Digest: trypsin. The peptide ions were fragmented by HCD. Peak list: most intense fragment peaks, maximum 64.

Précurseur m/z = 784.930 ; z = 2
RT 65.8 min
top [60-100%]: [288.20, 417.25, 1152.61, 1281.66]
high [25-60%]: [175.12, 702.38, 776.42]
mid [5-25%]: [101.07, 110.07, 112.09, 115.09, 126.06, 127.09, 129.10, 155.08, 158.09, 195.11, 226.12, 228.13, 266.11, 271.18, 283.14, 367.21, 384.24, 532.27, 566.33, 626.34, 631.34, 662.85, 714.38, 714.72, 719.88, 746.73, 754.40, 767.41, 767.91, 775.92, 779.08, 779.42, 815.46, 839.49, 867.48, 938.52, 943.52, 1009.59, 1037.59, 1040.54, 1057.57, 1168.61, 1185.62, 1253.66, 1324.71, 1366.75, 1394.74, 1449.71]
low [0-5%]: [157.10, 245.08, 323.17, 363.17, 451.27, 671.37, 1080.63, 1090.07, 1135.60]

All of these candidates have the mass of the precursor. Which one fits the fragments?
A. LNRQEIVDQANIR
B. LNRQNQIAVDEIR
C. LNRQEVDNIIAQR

It's B: LNRQNQIAVDEIR.

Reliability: 0.99
Assigned peaks:
mz,ion
175.12,y1
288.20,y2
417.25,y3
532.27,y4
631.34,y5
702.38,y6
815.46,y7
943.52,y8
1057.57,y9
1185.62,y10
671.37,y11++
228.13,b2
384.24,b3
626.34,b5
754.40,b6
867.48,b7
938.52,b8
1037.59,b9
1152.61,b10
1281.66,b11
1394.74,b12
158.09,y1-NH3
271.18,y2-NH3
1040.54,y9-NH3
1168.61,y10-NH3
1324.71,y11-NH3
662.85,y11-NH3++
719.88,y12-NH3++
367.21,b3-NH3
1135.60,b10-NH3
839.49,a7
1009.59,a9
1253.66,a11
1366.75,a12
775.92,precursor-H2O++
776.42,precursor-NH3++
245.08,int DE
101.07,imm. Q
112.09,imm. R-NH3